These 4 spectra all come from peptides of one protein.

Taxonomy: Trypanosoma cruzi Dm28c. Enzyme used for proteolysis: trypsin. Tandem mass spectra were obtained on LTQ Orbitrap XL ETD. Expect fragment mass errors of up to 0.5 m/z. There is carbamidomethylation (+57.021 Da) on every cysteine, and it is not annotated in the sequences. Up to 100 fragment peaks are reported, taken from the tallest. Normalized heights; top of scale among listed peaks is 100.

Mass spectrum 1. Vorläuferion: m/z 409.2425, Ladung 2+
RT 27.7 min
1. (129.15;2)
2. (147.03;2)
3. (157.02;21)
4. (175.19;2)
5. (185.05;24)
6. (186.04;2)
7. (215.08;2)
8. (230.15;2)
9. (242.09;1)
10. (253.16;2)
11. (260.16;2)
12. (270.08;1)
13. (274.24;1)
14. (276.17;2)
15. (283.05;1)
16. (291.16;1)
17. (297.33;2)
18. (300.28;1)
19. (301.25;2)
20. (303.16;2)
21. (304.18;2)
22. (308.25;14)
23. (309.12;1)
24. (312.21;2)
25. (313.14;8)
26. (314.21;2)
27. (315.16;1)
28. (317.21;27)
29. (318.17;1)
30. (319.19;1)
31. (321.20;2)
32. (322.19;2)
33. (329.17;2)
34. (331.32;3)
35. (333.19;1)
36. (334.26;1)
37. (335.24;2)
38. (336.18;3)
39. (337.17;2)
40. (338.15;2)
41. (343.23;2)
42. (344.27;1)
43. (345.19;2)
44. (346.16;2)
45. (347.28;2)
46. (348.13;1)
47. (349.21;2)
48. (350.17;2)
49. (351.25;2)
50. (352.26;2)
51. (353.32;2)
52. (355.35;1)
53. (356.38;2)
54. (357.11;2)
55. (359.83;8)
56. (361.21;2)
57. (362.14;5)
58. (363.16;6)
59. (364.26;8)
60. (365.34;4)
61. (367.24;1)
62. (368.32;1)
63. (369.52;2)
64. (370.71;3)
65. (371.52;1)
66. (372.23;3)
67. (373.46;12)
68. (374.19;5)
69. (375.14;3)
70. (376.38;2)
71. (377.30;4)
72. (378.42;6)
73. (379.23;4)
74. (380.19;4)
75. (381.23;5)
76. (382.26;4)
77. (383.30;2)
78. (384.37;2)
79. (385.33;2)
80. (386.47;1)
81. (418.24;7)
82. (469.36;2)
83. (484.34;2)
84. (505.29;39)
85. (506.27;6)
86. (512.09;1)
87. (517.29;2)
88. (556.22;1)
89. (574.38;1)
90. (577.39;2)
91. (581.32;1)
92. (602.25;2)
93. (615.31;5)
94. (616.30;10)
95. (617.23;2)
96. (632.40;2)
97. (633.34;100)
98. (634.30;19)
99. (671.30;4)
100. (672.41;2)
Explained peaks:
147.03	y1 +K
260.16	y2 +L
331.32	y3 +A
418.24	y4 +S
505.29	y5 +S
633.34	y6 +Q
317.21	y6^2
185.05	b2 +AL
313.14	b3 +Q
671.30	b7
615.31	y6-18
616.30	y6-17
308.25	y6-18^2
157.02	a2
372.23	a4
506.27	y5 M+1
617.23	y6-17 M+1
634.30	y6 M+1
672.41	b7 M+1
Proposed sequence: ALQSSALK
Chance of being right: 0.99

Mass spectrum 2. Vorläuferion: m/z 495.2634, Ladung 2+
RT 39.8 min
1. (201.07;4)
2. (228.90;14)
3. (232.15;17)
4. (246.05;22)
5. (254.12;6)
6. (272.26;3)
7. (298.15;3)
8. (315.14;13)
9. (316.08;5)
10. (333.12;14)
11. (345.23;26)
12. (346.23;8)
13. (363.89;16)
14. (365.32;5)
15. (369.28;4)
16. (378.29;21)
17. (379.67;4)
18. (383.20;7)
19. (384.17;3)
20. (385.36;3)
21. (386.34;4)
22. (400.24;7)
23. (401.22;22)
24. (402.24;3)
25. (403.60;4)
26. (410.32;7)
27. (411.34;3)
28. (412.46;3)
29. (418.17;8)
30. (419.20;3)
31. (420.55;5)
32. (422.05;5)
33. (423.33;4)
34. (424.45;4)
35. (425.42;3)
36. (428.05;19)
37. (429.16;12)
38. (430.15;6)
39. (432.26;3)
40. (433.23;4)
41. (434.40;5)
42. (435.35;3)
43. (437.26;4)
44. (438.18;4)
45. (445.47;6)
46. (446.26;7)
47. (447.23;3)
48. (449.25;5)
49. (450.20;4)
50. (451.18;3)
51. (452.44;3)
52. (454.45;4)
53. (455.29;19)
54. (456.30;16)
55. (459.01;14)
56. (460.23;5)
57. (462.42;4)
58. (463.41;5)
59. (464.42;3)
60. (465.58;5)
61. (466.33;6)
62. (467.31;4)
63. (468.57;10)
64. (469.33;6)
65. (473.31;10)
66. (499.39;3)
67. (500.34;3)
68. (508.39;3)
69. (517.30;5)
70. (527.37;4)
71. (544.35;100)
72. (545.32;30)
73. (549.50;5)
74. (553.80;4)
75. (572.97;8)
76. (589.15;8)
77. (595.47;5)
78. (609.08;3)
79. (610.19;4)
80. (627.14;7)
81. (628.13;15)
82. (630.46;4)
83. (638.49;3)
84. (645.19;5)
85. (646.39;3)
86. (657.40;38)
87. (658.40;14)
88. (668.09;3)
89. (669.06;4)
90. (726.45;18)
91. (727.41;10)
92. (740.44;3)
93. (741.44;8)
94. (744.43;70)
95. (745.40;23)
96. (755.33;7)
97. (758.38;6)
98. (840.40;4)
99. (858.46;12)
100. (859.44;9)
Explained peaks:
232.15	y2 +GR
345.23	y3 +L
473.31	y4 +Q
544.35	y5 +A
657.40	y6 +L
744.43	y7 +S
858.46	y8 +N
246.05	b2 +MN
333.12	b3 +S
446.26	b4 +L
517.30	b5 +A
758.38	b7 +QL
455.29	y4-18
726.45	y7-18
315.14	b3-18
740.44	b7-18
741.44	b7-17
545.32	y5 M+1
658.40	y6 M+1
745.40	y7 M+1
Proposed sequence: MNSLAQLGR
Chance of being right: 0.99

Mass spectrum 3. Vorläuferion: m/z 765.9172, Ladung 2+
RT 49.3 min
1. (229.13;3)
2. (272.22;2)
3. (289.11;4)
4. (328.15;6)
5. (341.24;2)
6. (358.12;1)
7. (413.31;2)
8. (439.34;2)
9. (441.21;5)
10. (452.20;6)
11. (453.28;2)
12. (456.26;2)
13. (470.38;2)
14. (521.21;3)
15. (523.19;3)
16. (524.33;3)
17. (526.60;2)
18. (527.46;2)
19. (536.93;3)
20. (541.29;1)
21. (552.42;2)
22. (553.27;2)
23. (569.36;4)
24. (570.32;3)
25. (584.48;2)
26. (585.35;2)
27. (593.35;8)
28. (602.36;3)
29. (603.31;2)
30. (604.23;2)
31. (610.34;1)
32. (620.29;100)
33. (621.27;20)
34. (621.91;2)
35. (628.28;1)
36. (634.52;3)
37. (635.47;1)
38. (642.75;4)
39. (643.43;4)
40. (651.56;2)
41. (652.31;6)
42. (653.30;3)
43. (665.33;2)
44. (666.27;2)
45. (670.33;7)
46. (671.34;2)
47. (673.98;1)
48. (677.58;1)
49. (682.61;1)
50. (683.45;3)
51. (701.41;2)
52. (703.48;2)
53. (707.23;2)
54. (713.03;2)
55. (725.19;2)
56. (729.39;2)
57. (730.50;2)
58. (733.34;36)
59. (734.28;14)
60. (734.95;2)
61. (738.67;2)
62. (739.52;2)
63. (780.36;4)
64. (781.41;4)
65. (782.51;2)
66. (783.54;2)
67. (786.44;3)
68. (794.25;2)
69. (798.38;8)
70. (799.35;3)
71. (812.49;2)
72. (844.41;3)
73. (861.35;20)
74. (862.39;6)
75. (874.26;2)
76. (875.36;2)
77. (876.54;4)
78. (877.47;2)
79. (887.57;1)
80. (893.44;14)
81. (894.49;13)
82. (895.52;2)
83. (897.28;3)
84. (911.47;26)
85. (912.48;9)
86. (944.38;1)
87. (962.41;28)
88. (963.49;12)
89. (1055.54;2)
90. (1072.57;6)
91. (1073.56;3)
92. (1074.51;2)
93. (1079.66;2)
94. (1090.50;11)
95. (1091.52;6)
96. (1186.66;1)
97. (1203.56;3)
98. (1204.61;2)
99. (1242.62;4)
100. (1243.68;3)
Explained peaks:
289.11	y2 +NR
452.20	y3 +Y
523.19	y4 +A
620.29	y5 +P
733.34	y6 +L
861.35	y7 +Q
962.41	y8 +T
1090.50	y9 +Q
1203.56	y10 +L
229.13	b2 +VE
328.15	b3 +V
441.21	b4 +L
569.36	b5 +Q
670.33	b6 +T
798.38	b7 +Q
911.47	b8 +L
1242.62	b11 +PAY
844.41	y7-17
1072.57	y9-18
652.31	b6-18
780.36	b7-18
893.44	b8-18
453.28	y3 M+1
621.27	y5 M+1
671.34	b6 M+1
734.28	y6 M+1
799.35	b7 M+1
862.39	y7 M+1
912.48	b8 M+1
963.49	y8 M+1
1091.52	y9 M+1
1204.61	y10 M+1
1243.68	b11 M+1
Proposed sequence: VEVLQTQLPAYNR
Chance of being right: 0.99

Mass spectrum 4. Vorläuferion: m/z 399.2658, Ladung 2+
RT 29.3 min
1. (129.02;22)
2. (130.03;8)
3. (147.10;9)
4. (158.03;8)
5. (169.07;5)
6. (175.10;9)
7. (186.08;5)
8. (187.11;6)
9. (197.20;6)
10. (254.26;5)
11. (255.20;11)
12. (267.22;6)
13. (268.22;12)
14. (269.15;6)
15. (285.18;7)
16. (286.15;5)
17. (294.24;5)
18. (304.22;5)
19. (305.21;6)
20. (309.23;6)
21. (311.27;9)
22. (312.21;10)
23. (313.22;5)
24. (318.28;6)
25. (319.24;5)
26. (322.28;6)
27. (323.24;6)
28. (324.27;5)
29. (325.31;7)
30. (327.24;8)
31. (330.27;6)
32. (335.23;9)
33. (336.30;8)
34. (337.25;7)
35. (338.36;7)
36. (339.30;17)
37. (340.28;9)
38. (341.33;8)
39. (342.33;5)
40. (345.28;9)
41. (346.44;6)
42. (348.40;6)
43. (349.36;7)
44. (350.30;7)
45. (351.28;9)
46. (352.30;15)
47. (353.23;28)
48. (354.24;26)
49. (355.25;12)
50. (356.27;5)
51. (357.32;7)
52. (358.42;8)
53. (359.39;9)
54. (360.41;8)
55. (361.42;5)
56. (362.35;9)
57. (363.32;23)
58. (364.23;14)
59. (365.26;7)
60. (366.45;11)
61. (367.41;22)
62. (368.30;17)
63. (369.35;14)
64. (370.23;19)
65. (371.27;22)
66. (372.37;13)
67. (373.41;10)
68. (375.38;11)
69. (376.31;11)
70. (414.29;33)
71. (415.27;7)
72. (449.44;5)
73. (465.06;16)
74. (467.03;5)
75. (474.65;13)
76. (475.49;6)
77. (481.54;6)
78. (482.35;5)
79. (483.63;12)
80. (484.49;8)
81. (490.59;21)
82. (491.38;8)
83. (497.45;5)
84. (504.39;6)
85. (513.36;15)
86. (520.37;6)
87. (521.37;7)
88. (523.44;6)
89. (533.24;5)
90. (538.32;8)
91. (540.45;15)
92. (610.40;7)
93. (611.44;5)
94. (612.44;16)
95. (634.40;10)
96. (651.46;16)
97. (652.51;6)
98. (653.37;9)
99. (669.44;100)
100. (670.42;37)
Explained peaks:
147.10	y1 +K
414.29	y4 +PGI
513.36	y5 +V
612.44	y6 +V
669.44	y7 +G
335.23	y7^2
186.08	b2 +KG
285.18	b3 +V
538.32	b6 +VPG
651.46	b7 +I
169.07	b2-17
267.22	b3-18
268.22	b3-17
520.37	b6-18
521.37	b6-17
634.40	b7-17
415.27	y4 M+1
670.42	y7 M+1
Proposed sequence: KGVVPGIK
Chance of being right: 0.99

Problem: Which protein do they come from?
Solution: Fructose-bisphosphate aldolase (TCDM_01107, V5DRF2).

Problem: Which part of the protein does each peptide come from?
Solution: VEVLQTQLPAYNR (5-17), KGVVPGIK (110-117), ALQSSALK (315-322), MNSLAQLGR (344-352).

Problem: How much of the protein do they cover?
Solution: 10% (38 of 375 residues).